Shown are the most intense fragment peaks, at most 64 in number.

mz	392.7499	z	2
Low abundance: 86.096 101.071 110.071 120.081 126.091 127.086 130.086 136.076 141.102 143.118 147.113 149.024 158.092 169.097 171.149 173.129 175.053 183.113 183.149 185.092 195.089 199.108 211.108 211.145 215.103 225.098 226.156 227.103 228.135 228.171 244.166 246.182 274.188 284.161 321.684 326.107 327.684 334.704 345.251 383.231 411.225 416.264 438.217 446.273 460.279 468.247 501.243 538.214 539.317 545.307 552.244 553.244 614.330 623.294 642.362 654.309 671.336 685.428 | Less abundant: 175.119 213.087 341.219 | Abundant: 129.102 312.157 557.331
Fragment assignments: 129.102 (y1-H2O+), 130.086 (y1-NH3+), 147.113 (y1+), 211.145 (b2-NH3+), 228.171 (b2+), 246.182 (y2+), 312.157 (PDV internal), 334.704 (y6-NH3++), 345.251 (y3+), 411.225 (PDVV internal), 460.279 (y4+), 539.317 (b5+), 557.331 (y5+), 685.428 (y6+)
Peptide matches: {"VKPDVVK": "99%"}
Mods: none; Chemical formula: C36H65N9O10; Monoisotopic mass: 783.4854 Da; Precursor error: -0.2 ppm; Share of listed intensity explained: 56%; Bond coverage: 6 of 6; Order not shown by the fragments: none

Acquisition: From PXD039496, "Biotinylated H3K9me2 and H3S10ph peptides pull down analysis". Species: Mus musculus. Protease: trypsin. Analysis was carried out on Orbitrap Fusion Lumos. Fragment peaks have been charge-reduced to 1+ wherever their charge could be determined.